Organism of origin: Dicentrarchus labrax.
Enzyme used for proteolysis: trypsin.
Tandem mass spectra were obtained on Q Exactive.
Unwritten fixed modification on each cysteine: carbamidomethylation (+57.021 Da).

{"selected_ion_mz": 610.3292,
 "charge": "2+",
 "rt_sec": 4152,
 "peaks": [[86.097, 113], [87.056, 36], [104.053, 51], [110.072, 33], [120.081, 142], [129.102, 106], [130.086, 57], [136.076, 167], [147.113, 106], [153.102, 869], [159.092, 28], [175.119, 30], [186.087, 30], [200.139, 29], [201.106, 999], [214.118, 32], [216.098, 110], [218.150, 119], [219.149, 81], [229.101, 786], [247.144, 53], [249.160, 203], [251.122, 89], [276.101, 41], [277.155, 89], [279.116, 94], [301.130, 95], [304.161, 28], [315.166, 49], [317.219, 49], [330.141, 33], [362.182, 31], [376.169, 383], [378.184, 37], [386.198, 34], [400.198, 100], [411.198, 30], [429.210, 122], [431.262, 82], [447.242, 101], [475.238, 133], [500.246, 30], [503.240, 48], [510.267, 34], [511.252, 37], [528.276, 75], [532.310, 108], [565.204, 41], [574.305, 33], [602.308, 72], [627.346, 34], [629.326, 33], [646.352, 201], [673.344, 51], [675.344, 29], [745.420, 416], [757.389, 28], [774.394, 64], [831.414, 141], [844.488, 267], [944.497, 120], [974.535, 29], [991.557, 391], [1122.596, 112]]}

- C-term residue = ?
  The residue is lysine (K).

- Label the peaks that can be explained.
  147.113 [y1 +K] | 218.150 [y2 +A] | 317.219 [y3 +V] | 431.262 [y4 +N] | 532.310 [y5 +T] | 646.352 [y6 +N] | 745.420 [y7 +V] | 844.488 [y8 +V] | 991.557 [y9 +F] | 1122.596 [y10 +M] | 229.101 [b2 +PM] | 376.169 [b3 +F] | 475.238 [b4 +V] | 574.305 [b5 +V] | 129.102 [y1-H2O] | 130.086 [y1-NH3] | 200.139 [y2-H2O] | 629.326 [y6-NH3] | 315.166 [y6-NH3++] | 974.535 [y9-NH3] | 201.106 [a2] | 447.242 [a4] | 214.118 [internal VN] | 216.098 [internal NT] | 219.149 [internal FV-CO] | 247.144 [internal FV] | 251.122 [internal MF-CO] | 279.116 [internal MF] | 330.141 [internal NTN] | 378.184 [internal MFV] | 429.210 [internal VNTN] | 87.056 [immonium N] | 104.053 [immonium M] | 120.081 [immonium F]

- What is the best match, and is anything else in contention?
    PMFVVNTNVAK [confident]

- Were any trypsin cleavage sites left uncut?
  None were missed.

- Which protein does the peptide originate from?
  Macrophage migration inhibitory factor (mif, E1UJ68), residues 2 to 12.

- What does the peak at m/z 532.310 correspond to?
  That peak, m/z 532.310, is y5: the last 5 residues (TNVAK), charge 1+.

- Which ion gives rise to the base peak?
  The ion observed at m/z 201.106 is a2. It represents the first 2 residues (PM), charge 1+, minus CO.